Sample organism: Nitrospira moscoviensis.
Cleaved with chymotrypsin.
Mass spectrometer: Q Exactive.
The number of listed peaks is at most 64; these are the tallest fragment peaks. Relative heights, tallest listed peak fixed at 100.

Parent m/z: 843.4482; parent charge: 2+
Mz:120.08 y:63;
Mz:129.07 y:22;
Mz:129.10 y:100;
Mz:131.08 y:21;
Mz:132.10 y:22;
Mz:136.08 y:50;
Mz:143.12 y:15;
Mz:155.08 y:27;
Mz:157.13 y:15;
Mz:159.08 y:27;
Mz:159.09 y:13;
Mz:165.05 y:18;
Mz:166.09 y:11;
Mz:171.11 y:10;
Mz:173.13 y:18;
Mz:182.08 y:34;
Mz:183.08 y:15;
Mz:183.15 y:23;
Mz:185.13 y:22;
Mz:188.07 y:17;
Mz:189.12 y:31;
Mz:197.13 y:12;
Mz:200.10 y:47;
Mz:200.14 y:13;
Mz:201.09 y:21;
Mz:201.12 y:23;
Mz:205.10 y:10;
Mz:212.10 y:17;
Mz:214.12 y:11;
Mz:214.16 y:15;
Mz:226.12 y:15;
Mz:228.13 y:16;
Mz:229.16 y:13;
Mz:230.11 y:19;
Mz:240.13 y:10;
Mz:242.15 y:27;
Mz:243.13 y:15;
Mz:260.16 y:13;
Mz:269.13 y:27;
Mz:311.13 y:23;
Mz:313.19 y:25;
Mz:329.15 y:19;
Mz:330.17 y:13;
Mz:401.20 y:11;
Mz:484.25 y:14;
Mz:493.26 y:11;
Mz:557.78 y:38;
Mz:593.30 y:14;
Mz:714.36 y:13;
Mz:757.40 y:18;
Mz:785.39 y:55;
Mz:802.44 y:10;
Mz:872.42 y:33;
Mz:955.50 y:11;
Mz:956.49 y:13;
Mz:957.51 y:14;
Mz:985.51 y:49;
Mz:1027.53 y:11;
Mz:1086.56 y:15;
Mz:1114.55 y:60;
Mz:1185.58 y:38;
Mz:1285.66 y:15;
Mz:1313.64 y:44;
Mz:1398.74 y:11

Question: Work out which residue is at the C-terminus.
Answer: Leucine or isoleucine, symbol L/I.

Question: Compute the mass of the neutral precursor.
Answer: The neutral mass is 1684.882 Da, from (m/z − 1.00728) × 2.

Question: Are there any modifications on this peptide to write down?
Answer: Modifications to report: none.

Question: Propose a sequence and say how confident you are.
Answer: SAAEQRAASLEAQLAGL [0.99]

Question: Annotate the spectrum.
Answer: a(2) 131.08; y(1) 132.10; b(2) 159.08; y(2)-H2O 171.11; y(2) 189.12; b(3)-H2O 212.10; b(3) 230.11; y(3)-H2O 242.15; y(3) 260.16; internal-AEQ-H2O 311.13; internal-AQL 313.19; internal-AEQ 329.15; internal-SLE 330.17; internal-ASLE 401.20; b(10)-H2O++ 484.25; b(10)++ 493.26; b(11)++ 557.78; b(12)++ 593.30; b(7) 714.36; b(8) 785.39; b(9) 872.42; y(10)-NH3 955.50; y(10)-NH3 13C 956.49; a(10) 957.51; b(10) 985.51; b(11) 1114.55; b(12) 1185.58; a(13) 1285.66; b(13) 1313.64

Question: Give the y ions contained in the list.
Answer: y1, y2 and y3.

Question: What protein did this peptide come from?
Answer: Putative Outer membrane protein, OmpA/MotB family (NITMOv2_0198, A0A0K2G6R5), residues 204 to 220.

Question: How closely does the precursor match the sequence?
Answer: The computed m/z is 843.4445; the error is therefore +4.4 ppm.

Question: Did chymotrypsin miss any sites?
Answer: Yes, 2: after L10 and L14.